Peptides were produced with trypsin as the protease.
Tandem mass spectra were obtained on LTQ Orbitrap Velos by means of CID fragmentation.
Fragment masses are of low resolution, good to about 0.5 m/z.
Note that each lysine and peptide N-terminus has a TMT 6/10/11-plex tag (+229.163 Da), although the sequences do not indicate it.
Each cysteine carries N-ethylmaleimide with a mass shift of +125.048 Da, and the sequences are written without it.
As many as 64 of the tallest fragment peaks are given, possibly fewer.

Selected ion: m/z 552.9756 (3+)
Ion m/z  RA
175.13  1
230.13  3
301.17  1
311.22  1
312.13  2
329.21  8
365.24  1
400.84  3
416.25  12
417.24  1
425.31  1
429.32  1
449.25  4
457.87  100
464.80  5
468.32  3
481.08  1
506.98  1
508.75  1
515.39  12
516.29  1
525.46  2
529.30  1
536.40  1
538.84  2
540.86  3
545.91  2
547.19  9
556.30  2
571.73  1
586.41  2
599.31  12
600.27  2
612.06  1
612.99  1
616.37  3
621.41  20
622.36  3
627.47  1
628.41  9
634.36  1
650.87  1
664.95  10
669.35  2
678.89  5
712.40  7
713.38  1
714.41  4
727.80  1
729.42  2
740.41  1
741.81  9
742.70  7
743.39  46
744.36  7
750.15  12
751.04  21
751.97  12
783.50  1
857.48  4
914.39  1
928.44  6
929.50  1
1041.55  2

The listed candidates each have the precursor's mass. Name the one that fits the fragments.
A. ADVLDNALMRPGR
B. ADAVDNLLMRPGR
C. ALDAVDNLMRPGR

ADVLDNALMRPGR, candidate A.

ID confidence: almost certain, 99%
Annotation: {"329.21": "y3+", "616.37": "y5+", "729.42": "y6+", "400.84": "y7++", "457.87": "y8++", "621.41": "y11++", "678.89": "y12++", "416.25": "b2+", "628.41": "b4+", "743.39": "b5+", "857.48": "b6+", "928.44": "b7+", "464.80": "b7++", "664.95": "b10++", "741.81": "b12++", "468.32": "y4-NH3+", "599.31": "y5-NH3+", "712.40": "y6-NH3+", "515.39": "y9++ or b3+", "547.19": "prec-H2O+++", "417.24": "b2+ M+1", "600.27": "y5-NH3+ M+1", "713.38": "y6-NH3+ M+1", "744.36": "b5+ M+1", "929.50": "b7+ M+1"}